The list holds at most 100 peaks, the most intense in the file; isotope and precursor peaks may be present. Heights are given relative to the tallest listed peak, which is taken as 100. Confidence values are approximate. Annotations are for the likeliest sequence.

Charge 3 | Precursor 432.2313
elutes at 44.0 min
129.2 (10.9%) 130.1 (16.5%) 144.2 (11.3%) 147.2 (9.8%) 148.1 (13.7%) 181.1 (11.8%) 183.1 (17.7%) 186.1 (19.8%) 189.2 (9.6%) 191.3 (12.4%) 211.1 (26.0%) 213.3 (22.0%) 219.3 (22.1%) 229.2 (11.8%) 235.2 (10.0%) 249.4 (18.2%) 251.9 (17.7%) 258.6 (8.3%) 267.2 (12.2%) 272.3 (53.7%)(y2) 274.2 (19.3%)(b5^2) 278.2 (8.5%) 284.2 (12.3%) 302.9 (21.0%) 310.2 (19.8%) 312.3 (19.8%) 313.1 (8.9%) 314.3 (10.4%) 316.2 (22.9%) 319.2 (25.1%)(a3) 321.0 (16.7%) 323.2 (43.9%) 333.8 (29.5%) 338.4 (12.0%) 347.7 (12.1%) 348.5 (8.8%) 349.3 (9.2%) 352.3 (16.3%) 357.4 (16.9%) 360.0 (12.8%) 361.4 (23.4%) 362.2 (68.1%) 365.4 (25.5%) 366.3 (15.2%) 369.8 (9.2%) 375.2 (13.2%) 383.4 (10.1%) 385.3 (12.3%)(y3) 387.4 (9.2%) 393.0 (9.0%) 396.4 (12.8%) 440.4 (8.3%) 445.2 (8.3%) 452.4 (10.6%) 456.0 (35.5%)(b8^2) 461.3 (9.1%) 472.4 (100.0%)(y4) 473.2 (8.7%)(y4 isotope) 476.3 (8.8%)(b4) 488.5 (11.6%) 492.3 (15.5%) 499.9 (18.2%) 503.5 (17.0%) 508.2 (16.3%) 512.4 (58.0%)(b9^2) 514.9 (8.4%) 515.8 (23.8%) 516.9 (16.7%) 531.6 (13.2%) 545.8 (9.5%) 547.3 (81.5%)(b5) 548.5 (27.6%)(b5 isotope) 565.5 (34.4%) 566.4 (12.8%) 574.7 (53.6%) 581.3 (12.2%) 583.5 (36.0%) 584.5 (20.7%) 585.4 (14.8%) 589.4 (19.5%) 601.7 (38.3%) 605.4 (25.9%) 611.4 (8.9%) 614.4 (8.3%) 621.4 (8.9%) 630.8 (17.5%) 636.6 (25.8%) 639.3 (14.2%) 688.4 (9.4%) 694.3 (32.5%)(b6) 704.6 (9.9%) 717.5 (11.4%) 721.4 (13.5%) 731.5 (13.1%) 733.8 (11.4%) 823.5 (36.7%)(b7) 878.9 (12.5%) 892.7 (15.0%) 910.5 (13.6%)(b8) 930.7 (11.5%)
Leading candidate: KFAEAFESIPR, 99%
PTMs: none; Chemical formula: C60H91N15O17; Mass error: +0.3 ppm; Backbone bonds with an ion: 6 of 10; Measured neutral mass: 1293.672 Da

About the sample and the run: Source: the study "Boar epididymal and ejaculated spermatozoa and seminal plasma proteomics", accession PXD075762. The sample was sourced from Sus scrofa domesticus. Conditions of this sample: strain: Pietrain; material: epididymal spermatozoa; health: mature fertile; fraction: gel band 17; extract: SDS extraction, SDS-PAGE in-gel tryptic digest. The digesting enzyme was trypsin. MS2 spectra: CID, acquired on LTQ Orbitrap Velos. Fragments were measured at unit resolution, so match them within 0.5 m/z.